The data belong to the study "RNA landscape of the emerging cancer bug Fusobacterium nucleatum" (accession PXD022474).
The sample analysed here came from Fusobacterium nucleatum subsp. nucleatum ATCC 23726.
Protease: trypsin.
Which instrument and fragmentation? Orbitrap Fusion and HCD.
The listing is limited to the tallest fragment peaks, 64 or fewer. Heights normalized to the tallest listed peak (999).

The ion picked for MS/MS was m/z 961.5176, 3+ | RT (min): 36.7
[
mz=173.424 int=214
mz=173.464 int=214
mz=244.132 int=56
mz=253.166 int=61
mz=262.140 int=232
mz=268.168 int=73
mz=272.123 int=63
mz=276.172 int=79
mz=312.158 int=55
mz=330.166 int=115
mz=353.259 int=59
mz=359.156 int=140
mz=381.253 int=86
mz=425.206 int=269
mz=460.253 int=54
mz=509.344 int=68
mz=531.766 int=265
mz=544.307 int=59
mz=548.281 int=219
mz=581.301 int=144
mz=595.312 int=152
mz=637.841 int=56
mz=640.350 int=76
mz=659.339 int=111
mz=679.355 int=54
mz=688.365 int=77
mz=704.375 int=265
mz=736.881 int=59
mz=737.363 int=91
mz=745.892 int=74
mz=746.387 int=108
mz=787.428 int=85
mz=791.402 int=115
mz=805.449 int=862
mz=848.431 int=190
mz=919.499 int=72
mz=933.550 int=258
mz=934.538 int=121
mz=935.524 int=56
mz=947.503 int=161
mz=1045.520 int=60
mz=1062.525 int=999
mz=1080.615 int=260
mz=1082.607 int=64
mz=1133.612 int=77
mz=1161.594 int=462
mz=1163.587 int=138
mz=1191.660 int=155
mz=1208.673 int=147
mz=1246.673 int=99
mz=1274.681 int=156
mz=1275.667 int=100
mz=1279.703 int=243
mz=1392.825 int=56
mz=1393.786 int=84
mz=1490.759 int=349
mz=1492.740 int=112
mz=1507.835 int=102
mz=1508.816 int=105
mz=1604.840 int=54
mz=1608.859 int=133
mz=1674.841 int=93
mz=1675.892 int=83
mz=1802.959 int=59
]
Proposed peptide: LRYDGVSGVDVLTDLAQFKPLGIYDK - 99%
Mods: none
Calculated mass: 2881.5226 Da
Share of listed intensity explained: 81%
Source protein: Outer membrane protein transport protein, Ompp1/FadL/TodX family (HMPREF0397_0080, D5RA45)
Species: Fusobacterium nucleatum
Precursor neutral mass: 2881.531 Da
Residues whose order the peaks leave open: L1-D4, G5-V6, P20-L21, G22-I23, D25-K26
Matched peaks:
[
mz=173.424 int=214 <n/a>
mz=173.464 int=214 <n/a>
mz=244.132 int=56 <y2-H2O>
mz=253.166 int=61 <b2-NH3>
mz=262.140 int=232 <y2>
mz=268.168 int=73 <internal-PLG>
mz=272.123 int=63 <internal-DGV>
mz=276.172 int=79 <internal-FK>
mz=312.158 int=55 <internal-LTD-H2O>
mz=330.166 int=115 <internal-LTD>
mz=353.259 int=59 <n/a>
mz=359.156 int=140 <internal-DGVS>
mz=381.253 int=86 <internal-PLGI>
mz=425.206 int=269 <y3>
mz=460.253 int=54 <n/a>
mz=509.344 int=68 <n/a>
mz=531.766 int=265 <b10 2+>
mz=544.307 int=59 <n/a>
mz=548.281 int=219 <b4>
mz=581.301 int=144 <b11 2+>
mz=595.312 int=152 <y5>
mz=637.841 int=56 <b12 2+>
mz=640.350 int=76 <y11 2+>
mz=659.339 int=111 <internal-PLGIYD>
mz=679.355 int=54 <b13-H2O 2+>
mz=688.365 int=77 <b13 2+>
mz=704.375 int=265 <b6>
mz=736.881 int=59 <b14-H2O 2+>
mz=737.363 int=91 <b14-NH3 2+>
mz=745.892 int=74 <b14 2+>
mz=746.387 int=108 <b14 2+ isotope>
mz=787.428 int=85 <y7-H2O>
mz=791.402 int=115 <b7>
mz=805.449 int=862 <y7>
mz=848.431 int=190 <b8>
mz=919.499 int=72 <a9>
mz=933.550 int=258 <y8>
mz=934.538 int=121 <n/a>
mz=935.524 int=56 <n/a>
mz=947.503 int=161 <b9>
mz=1045.520 int=60 <n/a>
mz=1062.525 int=999 <b10>
mz=1080.615 int=260 <y9>
mz=1082.607 int=64 <n/a>
mz=1133.612 int=77 <n/a>
mz=1161.594 int=462 <b11>
mz=1163.587 int=138 <n/a>
mz=1191.660 int=155 <y10-NH3>
mz=1208.673 int=147 <y10>
mz=1246.673 int=99 <n/a>
mz=1274.681 int=156 <b12>
mz=1275.667 int=100 <n/a>
mz=1279.703 int=243 <y11>
mz=1392.825 int=56 <n/a>
mz=1393.786 int=84 <n/a>
mz=1490.759 int=349 <b14>
mz=1492.740 int=112 <n/a>
mz=1507.835 int=102 <y13>
mz=1508.816 int=105 <n/a>
mz=1604.840 int=54 <n/a>
mz=1608.859 int=133 <y14>
mz=1674.841 int=93 <b16>
mz=1675.892 int=83 <n/a>
mz=1802.959 int=59 <b17>
]